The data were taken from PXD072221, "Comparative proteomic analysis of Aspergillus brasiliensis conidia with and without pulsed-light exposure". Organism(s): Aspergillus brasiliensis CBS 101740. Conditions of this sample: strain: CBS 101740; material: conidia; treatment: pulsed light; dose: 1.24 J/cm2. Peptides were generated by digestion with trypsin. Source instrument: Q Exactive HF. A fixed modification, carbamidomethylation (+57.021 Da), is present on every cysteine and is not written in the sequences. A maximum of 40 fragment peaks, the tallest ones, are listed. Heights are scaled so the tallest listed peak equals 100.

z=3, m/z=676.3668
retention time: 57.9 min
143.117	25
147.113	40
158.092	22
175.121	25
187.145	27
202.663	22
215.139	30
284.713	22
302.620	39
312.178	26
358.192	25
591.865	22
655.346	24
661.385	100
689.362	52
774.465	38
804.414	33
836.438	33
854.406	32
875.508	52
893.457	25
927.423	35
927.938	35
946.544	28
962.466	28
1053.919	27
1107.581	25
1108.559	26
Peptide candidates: {"KSCISLFGSTATITIQATK": 0.90}
PTMs: only the fixed ones
Formula: C88H151N23O29S
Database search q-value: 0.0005
Labelled peaks:
y_1 147.113
internal TI-28 187.145
internal TI 215.139
y_6 661.385
b_6 689.362
y_7 774.465
b_7 836.438
y_8 875.508
b_8 893.457
y_9 946.544
b_9-18 962.466